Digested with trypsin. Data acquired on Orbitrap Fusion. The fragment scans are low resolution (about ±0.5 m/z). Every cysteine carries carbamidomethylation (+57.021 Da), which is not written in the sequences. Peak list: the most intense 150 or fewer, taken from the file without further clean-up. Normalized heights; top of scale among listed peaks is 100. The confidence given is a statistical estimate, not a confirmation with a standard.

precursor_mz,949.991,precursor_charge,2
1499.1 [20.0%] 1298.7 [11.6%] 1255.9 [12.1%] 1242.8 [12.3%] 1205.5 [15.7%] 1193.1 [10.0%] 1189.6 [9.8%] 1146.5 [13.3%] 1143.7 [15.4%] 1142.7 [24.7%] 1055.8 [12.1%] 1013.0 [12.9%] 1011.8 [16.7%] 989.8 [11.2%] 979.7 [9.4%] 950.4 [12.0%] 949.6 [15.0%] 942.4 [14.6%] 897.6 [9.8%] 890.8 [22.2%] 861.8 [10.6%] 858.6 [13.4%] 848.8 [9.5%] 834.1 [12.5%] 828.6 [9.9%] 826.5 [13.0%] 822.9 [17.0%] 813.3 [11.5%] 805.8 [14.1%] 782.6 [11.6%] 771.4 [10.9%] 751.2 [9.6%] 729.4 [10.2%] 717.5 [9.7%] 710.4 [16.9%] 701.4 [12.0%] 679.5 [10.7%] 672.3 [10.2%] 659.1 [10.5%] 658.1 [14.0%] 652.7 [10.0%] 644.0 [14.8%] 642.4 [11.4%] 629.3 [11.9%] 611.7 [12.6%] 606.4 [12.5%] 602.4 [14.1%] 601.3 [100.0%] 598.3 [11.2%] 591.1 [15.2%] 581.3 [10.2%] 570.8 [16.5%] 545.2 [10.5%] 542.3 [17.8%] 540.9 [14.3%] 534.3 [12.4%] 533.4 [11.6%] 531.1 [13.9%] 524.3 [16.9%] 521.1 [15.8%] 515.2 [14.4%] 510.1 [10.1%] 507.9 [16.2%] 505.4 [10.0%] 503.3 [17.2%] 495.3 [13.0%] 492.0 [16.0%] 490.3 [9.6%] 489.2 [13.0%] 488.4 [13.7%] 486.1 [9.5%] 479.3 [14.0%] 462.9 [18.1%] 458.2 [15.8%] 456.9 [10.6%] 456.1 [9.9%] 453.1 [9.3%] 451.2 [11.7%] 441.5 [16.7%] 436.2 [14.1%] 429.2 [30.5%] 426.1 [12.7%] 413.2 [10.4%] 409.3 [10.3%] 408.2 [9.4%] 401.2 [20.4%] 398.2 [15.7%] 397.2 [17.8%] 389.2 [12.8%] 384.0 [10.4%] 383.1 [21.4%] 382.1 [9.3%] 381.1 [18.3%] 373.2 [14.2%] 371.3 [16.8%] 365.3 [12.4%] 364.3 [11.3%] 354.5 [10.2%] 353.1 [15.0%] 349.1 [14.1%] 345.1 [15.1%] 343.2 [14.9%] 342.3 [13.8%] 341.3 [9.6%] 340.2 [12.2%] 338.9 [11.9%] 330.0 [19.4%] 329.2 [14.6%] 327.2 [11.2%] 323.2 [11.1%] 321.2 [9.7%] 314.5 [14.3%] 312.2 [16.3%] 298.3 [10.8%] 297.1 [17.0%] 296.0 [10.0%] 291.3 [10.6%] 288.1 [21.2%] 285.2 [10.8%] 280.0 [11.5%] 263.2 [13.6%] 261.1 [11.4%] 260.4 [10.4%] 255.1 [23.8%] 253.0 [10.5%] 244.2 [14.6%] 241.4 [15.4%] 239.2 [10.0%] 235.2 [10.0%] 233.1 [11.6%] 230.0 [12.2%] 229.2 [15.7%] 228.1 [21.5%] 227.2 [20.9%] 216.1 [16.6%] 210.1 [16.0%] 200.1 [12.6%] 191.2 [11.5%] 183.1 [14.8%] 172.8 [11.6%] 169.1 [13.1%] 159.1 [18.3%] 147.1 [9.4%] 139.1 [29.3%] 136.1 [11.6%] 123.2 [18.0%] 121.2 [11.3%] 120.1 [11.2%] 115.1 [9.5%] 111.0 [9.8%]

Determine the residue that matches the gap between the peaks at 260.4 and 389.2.
Gap: 128.8 | Match: glutamate (E) | Residue mass: 129.0

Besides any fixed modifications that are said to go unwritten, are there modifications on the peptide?
No reportable modification.

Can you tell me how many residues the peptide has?
17 residues in total.

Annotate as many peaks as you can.
147.1 y1 +K
260.4 y2 +I
389.2 y3 +E
601.3 y5 +PD
1142.7 y10
288.1 b3 +DGD
401.2 b4 +I
458.2 b5 +G
1298.7 b12
383.1 b4-H2O
373.2 a4
729.4 a7
159.1 Imm-W
602.4 y5 iso1
1143.7 y10 iso1

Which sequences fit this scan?
DGDIGWISIDLIPDEIK
Match probability: 0.99
Not ruled out: none close

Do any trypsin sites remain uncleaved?
Zero.

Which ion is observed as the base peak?
It is y5 at m/z 601.3: the last 5 residues (PDEIK), charge 1+.